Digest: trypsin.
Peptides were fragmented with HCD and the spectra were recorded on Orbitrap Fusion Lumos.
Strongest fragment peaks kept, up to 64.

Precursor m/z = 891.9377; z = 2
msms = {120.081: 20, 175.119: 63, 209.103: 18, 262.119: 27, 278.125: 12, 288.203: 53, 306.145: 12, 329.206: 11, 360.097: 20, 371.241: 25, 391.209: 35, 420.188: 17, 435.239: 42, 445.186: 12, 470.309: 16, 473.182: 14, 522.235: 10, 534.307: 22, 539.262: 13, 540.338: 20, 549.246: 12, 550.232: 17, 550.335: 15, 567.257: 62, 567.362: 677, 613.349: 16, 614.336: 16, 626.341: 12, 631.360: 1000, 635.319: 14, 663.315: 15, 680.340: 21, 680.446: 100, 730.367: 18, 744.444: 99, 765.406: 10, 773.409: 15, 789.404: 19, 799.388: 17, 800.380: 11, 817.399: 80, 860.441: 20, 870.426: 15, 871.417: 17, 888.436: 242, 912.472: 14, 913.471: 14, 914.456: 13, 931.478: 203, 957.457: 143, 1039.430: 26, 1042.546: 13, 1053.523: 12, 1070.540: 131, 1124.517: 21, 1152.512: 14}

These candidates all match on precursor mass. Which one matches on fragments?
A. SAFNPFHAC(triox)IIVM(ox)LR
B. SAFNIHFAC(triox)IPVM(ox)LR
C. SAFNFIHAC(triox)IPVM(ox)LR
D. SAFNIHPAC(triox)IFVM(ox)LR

C
b and y ions with a match: 6 for A, 12 for B, 14 for C and 6 for D.

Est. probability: 90%
Labelled peaks: 120.081 = imm(F), 175.119 = y_1, 209.103 = internal-HA, 262.119 = internal-FN, 288.203 = y_2, 306.145 = b_3, 360.097 = internal-HAC(triox), 371.241 = y_3-CH4SO, 420.188 = b_4, 435.239 = y_3, 470.309 = y_4-CH4SO, 473.182 = internal-IHAC(triox), 534.307 = y_4, 539.262 = a_5, 549.246 = b_5-H2O, 550.232 = b_5-NH3, 567.257 = b_5, 567.362 = y_5-CH4SO, 614.336 = y_5-NH3, 631.360 = y_5, 663.315 = b_6-NH3, 680.340 = b_6, 680.446 = y_6-CH4SO, 744.444 = y_6, 789.404 = a_7, 799.388 = b_7-H2O, 800.380 = b_7-NH3, 817.399 = b_7, 860.441 = a_8, 870.426 = b_8-H2O, 871.417 = b_8-NH3, 888.436 = b_8, 1039.430 = b_9, 1124.517 = a_10, 1152.512 = b_10